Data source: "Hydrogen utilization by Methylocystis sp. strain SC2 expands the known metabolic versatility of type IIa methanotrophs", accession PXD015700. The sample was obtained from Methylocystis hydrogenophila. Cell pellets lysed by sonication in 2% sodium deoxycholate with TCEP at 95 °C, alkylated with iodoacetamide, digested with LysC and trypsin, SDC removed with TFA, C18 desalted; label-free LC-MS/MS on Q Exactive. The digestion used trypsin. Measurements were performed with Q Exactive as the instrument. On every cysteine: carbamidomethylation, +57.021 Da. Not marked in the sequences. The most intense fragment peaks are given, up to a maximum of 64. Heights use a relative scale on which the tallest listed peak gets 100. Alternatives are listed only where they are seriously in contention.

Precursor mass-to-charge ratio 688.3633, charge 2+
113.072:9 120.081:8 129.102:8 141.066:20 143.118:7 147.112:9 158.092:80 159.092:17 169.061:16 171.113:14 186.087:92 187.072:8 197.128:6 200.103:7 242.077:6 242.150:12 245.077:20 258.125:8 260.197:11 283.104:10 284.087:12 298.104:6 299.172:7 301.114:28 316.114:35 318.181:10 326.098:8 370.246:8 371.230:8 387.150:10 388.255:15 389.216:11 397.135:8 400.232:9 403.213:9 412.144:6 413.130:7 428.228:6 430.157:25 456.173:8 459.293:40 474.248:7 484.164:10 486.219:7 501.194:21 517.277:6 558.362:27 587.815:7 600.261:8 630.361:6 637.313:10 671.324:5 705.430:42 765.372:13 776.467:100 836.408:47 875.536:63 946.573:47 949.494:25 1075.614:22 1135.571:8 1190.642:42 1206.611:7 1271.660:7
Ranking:
1. NADEAVAFVAQLK [99%]
Molecular formula: C61H98N16O20
Theoretical neutral mass: 1374.7143 Da
Precursor mass error: -1.7 ppm
Share of listed intensity explained: 77%
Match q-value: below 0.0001
Observed mass: 1374.712 Da
Fragment ions: y1 at 147.112 | y2 at 260.197 | y3 at 388.255 | y4 at 459.293 | y5 at 558.362 | y6 at 705.430 | y7 at 776.467 | y8 at 875.536 | y9 at 946.573 | y10 at 1075.614 | y11 at 1190.642 | b2 at 186.087 | b3 at 301.114 | b4 at 430.157 | b5 at 501.194 | b6 at 600.261 | y1-H2O at 129.102 | y3-H2O at 370.246 | y3-NH3 at 371.230 | b2-NH3 at 169.061 | b3-H2O at 283.104 | b3-NH3 at 284.087 | b4-H2O at 412.144 | b4-NH3 at 413.130 | b5-NH3 at 484.164 | a2 at 158.092 | AV-CO internal at 143.118 | AV internal at 171.113 | AD internal at 187.072 | AQ internal at 200.103 | QL internal at 242.150 | DE internal at 245.077 | ADE-H2O internal at 298.104 | VAQ internal at 299.172 | ADE internal at 316.114 | VAF internal at 318.181 | ADEA internal at 387.150 | AVAF internal at 389.216 | imm(F) at 120.081